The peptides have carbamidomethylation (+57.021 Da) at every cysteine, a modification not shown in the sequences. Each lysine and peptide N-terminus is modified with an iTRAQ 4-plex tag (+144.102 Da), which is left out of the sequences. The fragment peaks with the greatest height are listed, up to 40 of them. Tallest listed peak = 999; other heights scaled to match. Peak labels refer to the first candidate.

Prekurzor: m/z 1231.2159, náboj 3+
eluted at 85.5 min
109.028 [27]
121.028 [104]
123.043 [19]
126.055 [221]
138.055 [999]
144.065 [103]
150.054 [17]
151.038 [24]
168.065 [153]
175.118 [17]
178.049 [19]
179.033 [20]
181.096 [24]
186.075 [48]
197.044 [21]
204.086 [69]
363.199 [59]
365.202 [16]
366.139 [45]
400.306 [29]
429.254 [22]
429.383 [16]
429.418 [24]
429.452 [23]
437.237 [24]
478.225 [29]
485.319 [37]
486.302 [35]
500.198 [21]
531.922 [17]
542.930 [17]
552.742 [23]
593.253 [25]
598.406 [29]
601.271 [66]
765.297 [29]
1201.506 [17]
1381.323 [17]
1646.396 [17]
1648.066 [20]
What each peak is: 175.118 -> y1 +R, 363.199 -> y3 +TS, 478.225 -> y4 +D, 593.253 -> y5 +D, 765.297 -> y7 +GD, 552.742 -> y10++ +PLE, 601.271 -> y11++ +P, 485.319 -> b4, 598.406 -> b5 +I, 400.306 -> a3
Leading candidate: LGLGIDEDDPTADDTSAAVTEEMPPLEGDDDTSR - fairly confident, 90%
Molecular formula: C148[13C]3H239N38[15N]O66S | Precursor mass error: -2.1 ppm | Intensity explained: 14% | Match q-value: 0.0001 | From protein: Heat shock protein HSP 90-alpha (HSP90AA1, P07900) | Position in protein: 694-727 | Species: Homo sapiens | Observed mass: 3690.626 Da

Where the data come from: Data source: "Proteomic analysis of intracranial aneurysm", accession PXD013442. Species of origin: Homo sapiens. The sample: material: brain vessel tissue; groups in itraq mix: control and three intracranial aneurysm subgroups (pooled). Peptides were produced with trypsin as the protease. Fragment spectra were generated by HCD and measured on LTQ Orbitrap.